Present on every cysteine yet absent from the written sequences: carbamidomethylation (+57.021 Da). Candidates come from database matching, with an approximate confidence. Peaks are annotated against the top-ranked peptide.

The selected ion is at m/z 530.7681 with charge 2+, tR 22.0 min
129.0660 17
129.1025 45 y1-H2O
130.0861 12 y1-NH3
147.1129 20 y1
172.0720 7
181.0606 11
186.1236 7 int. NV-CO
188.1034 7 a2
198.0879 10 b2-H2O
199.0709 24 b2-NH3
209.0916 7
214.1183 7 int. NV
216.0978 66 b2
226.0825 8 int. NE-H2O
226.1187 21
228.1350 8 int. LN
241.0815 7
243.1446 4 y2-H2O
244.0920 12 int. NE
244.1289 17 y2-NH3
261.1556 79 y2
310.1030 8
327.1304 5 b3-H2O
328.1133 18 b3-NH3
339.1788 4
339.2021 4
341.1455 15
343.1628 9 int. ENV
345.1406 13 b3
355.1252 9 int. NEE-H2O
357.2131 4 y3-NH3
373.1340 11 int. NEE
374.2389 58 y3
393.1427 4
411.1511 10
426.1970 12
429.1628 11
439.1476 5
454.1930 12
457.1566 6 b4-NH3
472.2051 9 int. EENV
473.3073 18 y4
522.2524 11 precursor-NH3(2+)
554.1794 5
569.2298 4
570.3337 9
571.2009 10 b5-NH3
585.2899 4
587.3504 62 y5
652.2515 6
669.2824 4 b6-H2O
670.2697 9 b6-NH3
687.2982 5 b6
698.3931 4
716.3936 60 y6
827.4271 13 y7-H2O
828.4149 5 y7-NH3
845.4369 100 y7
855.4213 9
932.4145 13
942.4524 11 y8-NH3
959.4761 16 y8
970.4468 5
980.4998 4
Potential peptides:
1. TNEENVLNK | 0.99
PTMs: none; Chemical formula: C43H73N13O18; Bond coverage: 8 of 8; Protein: Apical merozoite protein (PF3D7_0419700, Q8I1P1); Protein positions: 45-53; Taxon: Plasmodium falciparum; Residues the ladder does not order: none

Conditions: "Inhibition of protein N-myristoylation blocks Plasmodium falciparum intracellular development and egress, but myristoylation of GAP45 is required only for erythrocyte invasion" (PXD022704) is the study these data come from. Taxon: Plasmodium falciparum 3D7. Recorded for this sample: strain: 3D7; material: schizont-stage parasites (saponin-lysed infected erythrocytes); treatment: vehicle (DMSO); time: 11 hours labelling, 34 to 45 hours post-invasion; medium: RPMI 1640 with Albumax II; extract: YnMyr-labelled proteins, neutravidin enriched. Proteins were cut into peptides with trypsin. MS/MS acquired on Q Exactive.